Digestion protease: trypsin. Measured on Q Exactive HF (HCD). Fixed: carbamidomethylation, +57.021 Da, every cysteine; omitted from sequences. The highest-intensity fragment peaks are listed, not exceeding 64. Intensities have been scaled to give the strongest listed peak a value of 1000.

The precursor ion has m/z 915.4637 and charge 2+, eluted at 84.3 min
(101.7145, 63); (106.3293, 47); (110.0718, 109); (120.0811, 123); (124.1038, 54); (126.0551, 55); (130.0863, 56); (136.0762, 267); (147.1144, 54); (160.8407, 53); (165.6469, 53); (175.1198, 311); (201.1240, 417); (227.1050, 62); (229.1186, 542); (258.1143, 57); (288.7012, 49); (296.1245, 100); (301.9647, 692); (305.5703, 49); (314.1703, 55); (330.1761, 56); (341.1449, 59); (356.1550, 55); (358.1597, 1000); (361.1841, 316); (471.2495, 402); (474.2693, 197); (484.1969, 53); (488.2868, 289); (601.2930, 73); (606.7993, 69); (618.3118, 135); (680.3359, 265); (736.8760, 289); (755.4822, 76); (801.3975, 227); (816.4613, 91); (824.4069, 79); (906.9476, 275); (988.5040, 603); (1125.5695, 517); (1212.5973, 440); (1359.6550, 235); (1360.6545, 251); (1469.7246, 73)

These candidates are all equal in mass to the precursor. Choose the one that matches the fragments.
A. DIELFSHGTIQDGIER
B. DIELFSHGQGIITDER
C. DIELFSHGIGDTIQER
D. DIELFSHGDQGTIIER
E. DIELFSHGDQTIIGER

E, which is DIELFSHGDQTIIGER.

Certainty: highly likely
Interpreted peaks:
m/z 110.0718: Imm-H
m/z 120.0811: Imm-F
m/z 175.1198: y1
m/z 201.1240: a2
m/z 229.1186: b2
m/z 358.1597: b3
m/z 361.1841: y3
m/z 471.2495: b4
m/z 474.2693: y4
m/z 606.7993: y11 2+
m/z 618.3118: b5
m/z 680.3359: y12 2+
m/z 736.8760: y13 2+
m/z 801.3975: y14 2+
m/z 816.4613: y7
m/z 824.4069: b7-H2O
m/z 906.9476: prec-NH3 2+
m/z 988.5040: y9
m/z 1125.5695: y10
m/z 1212.5973: y11
m/z 1359.6550: y12
m/z 1360.6545: y12 13C
m/z 1469.7246: b13